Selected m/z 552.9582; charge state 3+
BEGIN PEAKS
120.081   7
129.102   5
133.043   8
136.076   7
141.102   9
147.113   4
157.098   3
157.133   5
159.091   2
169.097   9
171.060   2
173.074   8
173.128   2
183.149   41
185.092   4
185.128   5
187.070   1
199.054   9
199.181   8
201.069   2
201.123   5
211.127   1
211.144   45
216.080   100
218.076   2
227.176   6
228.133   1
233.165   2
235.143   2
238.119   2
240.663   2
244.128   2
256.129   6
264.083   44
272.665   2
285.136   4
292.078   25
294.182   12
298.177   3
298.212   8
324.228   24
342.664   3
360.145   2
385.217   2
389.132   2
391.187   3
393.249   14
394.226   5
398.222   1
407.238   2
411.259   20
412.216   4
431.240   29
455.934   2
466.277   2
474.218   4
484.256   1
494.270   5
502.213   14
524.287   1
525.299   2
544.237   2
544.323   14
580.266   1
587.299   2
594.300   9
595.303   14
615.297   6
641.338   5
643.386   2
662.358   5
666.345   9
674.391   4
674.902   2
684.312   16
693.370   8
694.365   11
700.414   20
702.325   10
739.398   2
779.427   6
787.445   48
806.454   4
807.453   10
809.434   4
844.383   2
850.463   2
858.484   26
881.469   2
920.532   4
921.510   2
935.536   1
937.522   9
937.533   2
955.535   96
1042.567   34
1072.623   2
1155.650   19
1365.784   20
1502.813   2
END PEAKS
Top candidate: C(+57.02)MPLLSPASGVIHFK
Probability correct: 50%
Alternatives: C(+57.02)MPLISPASGVIHFK (50%)
These differ only by I and L, which have the same mass.
Precursor neutral mass: 1655.853 Da
Assigned peaks under the best match:
* 120.08 = imm(F)
* 129.10 = y1-H2O+
* 133.04 = a1+
* 141.10 = int. PA-CO
* 147.11 = y1+
* 157.10 = int. GV
* 169.10 = int. PA
* 173.13 = int. LS-CO
* 183.15 = int. PL-CO
* 185.09 = int. SP
* 199.18 = int. LL-CO
* 201.12 = int. LS
* 211.14 = int. PL
* 227.18 = int. LL
* 238.12 = int. SPA-H2O
* 244.13 = int. SGV
* 256.13 = int. SPA
* 264.08 = a2+
* 272.67 = y4++
* 285.14 = int. HF
* 292.08 = b2+
* 294.18 = y2+
* 298.18 = int. LSP
* 324.23 = int. PLL
* 385.22 = y7-H2O++
* 389.13 = b3+
* 394.23 = y7++
* 407.24 = int. GVIH
* 411.26 = int. PLLS
* 412.22 = int. PASGV
* 431.24 = y3+
* 455.93 = y13+++
* 474.22 = a4+
* 502.21 = b4+
* 525.30 = int. PASGVI
* 544.32 = y4+
* 587.30 = a5+
* 615.30 = b5+
* 643.39 = y5+
* 674.39 = y13-H2O++
* 684.31 = b6-H2O+
* 700.41 = y6+
* 702.33 = b6+
* 787.45 = y7+
* 858.48 = y8+
* 937.52 = y9-H2O+
* 955.54 = y9+
* 1042.57 = y10+
* 1155.65 = y11+
* 1365.78 = y13+

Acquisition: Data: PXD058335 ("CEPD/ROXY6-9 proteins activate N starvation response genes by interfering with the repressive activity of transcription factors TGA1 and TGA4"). Sampled organism(s): Arabidopsis thaliana. Sample details: strain: Col-0; material: root; treatment: biotin 150 µM, 1 h; extract: streptavidin pull-down of biotinylated proteins. Proteins were cut into peptides with trypsin. For these measurements the instrument was Q Exactive HF. Peaks come from MaxQuant's processed lists, in which most multiply charged fragments are given as 1+.